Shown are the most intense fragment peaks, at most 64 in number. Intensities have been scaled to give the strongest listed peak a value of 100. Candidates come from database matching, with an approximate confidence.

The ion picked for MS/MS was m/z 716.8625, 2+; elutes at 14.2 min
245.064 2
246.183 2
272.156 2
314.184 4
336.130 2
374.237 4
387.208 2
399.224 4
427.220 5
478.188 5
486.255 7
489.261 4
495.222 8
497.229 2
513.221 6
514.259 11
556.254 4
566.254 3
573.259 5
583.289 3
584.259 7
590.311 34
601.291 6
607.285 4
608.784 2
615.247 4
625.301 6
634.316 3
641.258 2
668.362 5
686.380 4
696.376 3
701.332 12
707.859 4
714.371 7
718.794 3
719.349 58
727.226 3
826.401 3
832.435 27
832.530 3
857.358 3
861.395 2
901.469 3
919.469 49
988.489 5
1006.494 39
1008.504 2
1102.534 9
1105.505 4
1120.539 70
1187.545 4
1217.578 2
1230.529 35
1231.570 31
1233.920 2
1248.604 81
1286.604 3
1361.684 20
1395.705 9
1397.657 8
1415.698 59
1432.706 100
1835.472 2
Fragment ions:
| m/z | ion |
|---|---|
| 246.183 | y2 |
| 374.237 | y3 |
| 489.261 | y4 |
| 590.311 | y5 |
| 719.349 | y6 |
| 832.435 | y7 |
| 919.469 | y8 |
| 1006.494 | y9 |
| 1120.539 | y10 |
| 1248.604 | y11 |
| 1361.684 | y12 |
| 427.220 | b4 |
| 514.259 | b5 |
| 601.291 | b6 |
| 714.371 | b7 |
| 1187.545 | b11 |
| 1286.604 | b12 |
| 701.332 | y6-H2O |
| 901.469 | y8-H2O |
| 988.489 | y9-H2O |
| 1102.534 | y10-H2O |
| 1231.570 | y11-NH3 |
| 497.229 | b5-NH3 |
| 583.289 | b6-H2O |
| 584.259 | b6-NH3 |
| 826.401 | b8-NH3 |
| 686.380 | a7 |
| 707.859 | p-H2O++ |
First choice: ALQNSSIETDQVK
Confidence: 99%
PTMs: none
Elemental formula: C59H101N17O24
Theoretical neutral mass: 1431.7205 Da
Mass error: -7.0 ppm
Explained intensity: 61%
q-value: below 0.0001
Taxon: Periconia digitata

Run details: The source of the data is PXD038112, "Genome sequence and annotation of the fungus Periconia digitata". In terms of species, the sample is from Periconia digitata. The sample: strain: Y3 (CNCM I-4278); material: mycelium. Digested with trypsin. The instrument used was timsTOF Pro.